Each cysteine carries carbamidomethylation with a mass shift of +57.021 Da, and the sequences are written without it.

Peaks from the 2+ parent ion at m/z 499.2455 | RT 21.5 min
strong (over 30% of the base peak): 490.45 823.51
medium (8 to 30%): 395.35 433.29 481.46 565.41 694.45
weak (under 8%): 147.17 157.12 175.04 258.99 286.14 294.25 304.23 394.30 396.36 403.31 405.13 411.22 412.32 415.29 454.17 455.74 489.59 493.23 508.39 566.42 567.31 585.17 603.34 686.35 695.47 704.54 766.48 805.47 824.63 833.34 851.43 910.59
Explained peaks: 294.25 (y2+ +FK); 395.35 (y3+ +T); 508.39 (y4+ +L); 565.41 (y5+ +G); 694.45 (y6+ +E); 823.51 (y7+ +E); 412.32 (y7++); 455.74 (y8++ +S); 175.04 (b2+ +SS); 304.23 (b3+ +E); 433.29 (b4+ +E); 603.34 (b6+ +GL); 704.54 (b7+ +T); 851.43 (b8+ +F); 403.31 (y7-H2O++); 286.14 (b3-H2O+); 686.35 (b7-H2O+); 490.45 (precursor-H2O++); 396.36 (y3+ 13C); 566.42 (y5+ 13C); 695.47 (y6+ 13C); 824.63 (y7+ 13C)
Likeliest peptide: SSEEGLTFK
How sure: very high
Modified residues: none | Mass error: +0.1 ppm | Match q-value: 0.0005 | Neutral mass: 996.476 Da

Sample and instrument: Conditions of this sample: organism: Glycine max. Proteins were subjected to digestion with trypsin. Data were collected on LTQ Orbitrap. Low-resolution MS/MS; allow 0.5 m/z on fragment masses.